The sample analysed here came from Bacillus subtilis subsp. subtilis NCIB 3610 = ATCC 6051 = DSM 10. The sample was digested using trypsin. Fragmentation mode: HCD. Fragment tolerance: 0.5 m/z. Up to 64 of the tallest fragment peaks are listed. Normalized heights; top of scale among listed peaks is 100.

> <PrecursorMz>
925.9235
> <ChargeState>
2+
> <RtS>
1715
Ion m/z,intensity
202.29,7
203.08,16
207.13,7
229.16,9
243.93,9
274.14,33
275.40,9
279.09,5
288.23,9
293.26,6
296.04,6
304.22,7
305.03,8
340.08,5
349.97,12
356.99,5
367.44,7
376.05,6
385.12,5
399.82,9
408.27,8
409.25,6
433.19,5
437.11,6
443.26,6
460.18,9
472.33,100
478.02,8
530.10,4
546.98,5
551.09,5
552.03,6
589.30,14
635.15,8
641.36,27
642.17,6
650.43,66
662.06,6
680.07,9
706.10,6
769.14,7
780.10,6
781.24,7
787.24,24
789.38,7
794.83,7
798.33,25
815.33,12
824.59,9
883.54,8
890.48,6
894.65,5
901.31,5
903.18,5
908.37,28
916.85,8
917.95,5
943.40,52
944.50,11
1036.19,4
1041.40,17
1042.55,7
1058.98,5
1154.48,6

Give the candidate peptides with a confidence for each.
AMAYDQIDGAPEERER (confidence 0.99)

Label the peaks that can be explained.
ion	m/z
y8 2+	472.33
y11 2+	650.43
y8	943.40
b3	274.14
b8	908.37
y11-H2O 2+	641.36
y6-NH3	798.33
y9-NH3	1041.40
b2	203.08
y4	589.30
y6	815.33
y8 13C	944.50
y3	460.18
precursor-H2O 2+	916.85
y2	304.22
y13 2+	789.38
y9-NH3 13C	1042.55
y3-NH3	443.26
b4	437.11
b5	552.03
y10-NH3	1154.48

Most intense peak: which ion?
m/z 472.33: y8 2+, the last 8 residues (GAPEERER), charge 2+.